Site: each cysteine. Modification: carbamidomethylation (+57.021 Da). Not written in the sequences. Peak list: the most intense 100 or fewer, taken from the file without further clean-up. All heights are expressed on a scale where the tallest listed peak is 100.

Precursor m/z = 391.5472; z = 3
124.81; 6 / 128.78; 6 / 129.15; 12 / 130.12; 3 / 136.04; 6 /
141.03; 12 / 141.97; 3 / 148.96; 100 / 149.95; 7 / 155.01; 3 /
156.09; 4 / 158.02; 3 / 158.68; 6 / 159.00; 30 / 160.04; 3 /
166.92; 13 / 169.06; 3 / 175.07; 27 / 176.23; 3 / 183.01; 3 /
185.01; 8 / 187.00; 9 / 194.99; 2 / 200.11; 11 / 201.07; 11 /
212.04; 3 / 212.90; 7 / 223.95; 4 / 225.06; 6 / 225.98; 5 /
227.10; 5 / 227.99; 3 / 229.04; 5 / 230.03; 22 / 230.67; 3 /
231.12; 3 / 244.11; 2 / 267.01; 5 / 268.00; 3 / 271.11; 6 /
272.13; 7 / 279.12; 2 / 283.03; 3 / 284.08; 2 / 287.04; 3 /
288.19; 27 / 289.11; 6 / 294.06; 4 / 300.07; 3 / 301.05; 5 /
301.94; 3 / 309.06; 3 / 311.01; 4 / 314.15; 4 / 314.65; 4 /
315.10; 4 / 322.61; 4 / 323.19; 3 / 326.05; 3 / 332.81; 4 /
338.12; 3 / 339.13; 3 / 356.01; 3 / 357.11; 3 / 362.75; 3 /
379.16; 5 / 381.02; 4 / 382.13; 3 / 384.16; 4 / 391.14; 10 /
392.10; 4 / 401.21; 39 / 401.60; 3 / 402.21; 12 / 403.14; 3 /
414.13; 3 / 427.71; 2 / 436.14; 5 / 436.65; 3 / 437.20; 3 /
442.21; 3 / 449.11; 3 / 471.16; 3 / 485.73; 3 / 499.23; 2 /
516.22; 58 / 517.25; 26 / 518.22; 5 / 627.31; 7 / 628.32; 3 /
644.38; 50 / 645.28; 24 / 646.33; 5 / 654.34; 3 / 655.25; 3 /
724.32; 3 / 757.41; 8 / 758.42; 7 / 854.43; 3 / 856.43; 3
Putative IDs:
* DADNIKDILR: 0.99
Formula: C49H85N15O18
Share of listed intensity explained: 38%
Order not fixed by the main ion series: D1-A2, D3-N4
Peak identities: 516.22 y4 | 644.38 y5 | 401.21 y3 | 159.00 a2 | 175.07 y1 | 288.19 y2 | 517.25 y4 isotope | 645.28 y5 isotope | 201.07 y3^2+ | 187.00 b2 | 757.41 y6

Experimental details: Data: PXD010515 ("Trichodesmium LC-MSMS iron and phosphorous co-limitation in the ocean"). Sample origin: Trichodesmium erythraeum IMS101. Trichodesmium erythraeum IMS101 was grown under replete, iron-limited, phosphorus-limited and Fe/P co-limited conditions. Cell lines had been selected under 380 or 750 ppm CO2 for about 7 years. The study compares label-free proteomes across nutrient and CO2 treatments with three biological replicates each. The peptides result from digestion with trypsin. Instrument: Orbitrap Fusion. Low-resolution MS/MS; allow 0.5 m/z on fragment masses.